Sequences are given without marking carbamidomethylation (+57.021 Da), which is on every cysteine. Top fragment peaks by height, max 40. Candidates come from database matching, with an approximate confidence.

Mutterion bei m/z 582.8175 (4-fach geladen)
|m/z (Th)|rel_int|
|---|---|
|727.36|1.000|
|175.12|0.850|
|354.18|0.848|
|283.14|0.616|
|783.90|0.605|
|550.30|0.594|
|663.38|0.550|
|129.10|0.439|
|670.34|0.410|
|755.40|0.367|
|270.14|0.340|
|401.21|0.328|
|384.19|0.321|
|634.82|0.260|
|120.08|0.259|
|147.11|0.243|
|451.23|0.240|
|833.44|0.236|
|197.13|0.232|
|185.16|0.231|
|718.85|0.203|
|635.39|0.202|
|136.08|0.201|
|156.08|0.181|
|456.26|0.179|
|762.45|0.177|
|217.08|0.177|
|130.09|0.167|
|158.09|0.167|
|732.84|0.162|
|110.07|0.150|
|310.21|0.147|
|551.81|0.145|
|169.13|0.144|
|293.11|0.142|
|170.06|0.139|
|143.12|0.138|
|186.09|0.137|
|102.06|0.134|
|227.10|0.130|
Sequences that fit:
* PGQAPVLVINANNERPSGIPER (90%)
Modified residues: none; Calculated mass: 2327.2346 Da; Bond coverage: 13 of 21
Peaks accounted for: 102.06 is E immonium, 158.09 is y1-17, 169.13 is internal-PV-28, 175.12 is y1, 186.09 is internal-GQ, 197.13 is internal-PV, 227.10 is internal-PE, 283.14 is b3, 310.21 is internal-PVL, 354.18 is b4, 384.19 is y3-17, 401.21 is y3, 451.23 is b5, 456.26 is y8(2+), 550.30 is b6, 634.82 is y11(2+), 635.39 is a7, 663.38 is b7, 670.34 is y12(2+), 718.85 is y13-17(2+), 727.36 is y13(2+), 755.40 is y7, 762.45 is b8, 783.90 is y14(2+), 833.44 is y15(2+)

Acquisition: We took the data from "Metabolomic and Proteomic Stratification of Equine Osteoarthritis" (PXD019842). The origin of the sample is Equus caballus. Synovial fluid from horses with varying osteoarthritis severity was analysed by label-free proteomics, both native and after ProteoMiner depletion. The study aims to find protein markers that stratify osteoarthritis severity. The sample: material: synovial fluid; extract: ProteoMiner depleted. Proteolysis was carried out with trypsin. The data come from Q Exactive.